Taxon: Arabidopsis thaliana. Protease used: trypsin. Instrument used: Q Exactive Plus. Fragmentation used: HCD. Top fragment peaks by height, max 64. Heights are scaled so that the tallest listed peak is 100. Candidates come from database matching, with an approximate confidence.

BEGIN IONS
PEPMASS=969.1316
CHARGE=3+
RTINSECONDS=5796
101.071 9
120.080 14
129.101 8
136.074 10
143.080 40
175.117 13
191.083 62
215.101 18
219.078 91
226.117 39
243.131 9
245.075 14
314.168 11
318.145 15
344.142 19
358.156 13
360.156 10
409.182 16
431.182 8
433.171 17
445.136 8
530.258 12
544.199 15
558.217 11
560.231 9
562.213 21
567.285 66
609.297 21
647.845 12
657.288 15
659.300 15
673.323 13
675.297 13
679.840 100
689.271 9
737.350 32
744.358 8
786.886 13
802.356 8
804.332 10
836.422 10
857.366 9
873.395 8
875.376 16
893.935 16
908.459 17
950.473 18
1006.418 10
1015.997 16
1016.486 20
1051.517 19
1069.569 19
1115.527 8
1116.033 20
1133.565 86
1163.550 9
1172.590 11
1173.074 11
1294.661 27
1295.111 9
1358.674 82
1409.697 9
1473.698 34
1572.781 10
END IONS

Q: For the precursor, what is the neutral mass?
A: That works out to 2904.373 Da: (m/z − 1.00728) × 3.

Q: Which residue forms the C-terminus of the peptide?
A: Arginine (R).

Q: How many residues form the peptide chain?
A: 25 residues long.

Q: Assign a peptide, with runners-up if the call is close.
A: SMVDELEAMLDVVDPQPQGK[+114.0429]SLSM[+15.9949]R
ID confidence: very strong

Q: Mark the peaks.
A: imm. Q at 101.071; y1 at 175.117; a2 at 191.083; VD internal at 215.101; b2 at 219.078; PQ internal at 226.117; EL internal at 243.131; DE internal at 245.075; LEA internal at 314.168; b3 at 318.145; VDE internal at 344.142; DEL internal at 358.156; MLD internal at 360.156; y3 at 409.182; b4 at 433.171; b5-H2O at 544.199; b5 at 562.213; y9++ at 567.285; y5 at 609.297; y11-CH4SO++ at 647.845; b6-H2O at 657.288; b6 at 675.297; y11++ at 679.840; y12++ at 737.350; y13++ at 786.886; b7 at 804.332; y14++ at 836.422; b8-H2O at 857.366; b8 at 875.376; y15++ at 893.935; y7 at 908.459; y16++ at 950.473; b9 at 1006.418; y17++ at 1015.997; y18++ at 1051.517; y9-CH4SO at 1069.569; y19++ at 1116.033; y9 at 1133.565; y11 at 1358.674; y12-CH4SO at 1409.697; y12 at 1473.698; y13 at 1572.781

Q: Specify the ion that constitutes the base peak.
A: mz=679.840; ion=y11++; description=the last 11 residues (PQPQGKSLSMR), charge 2+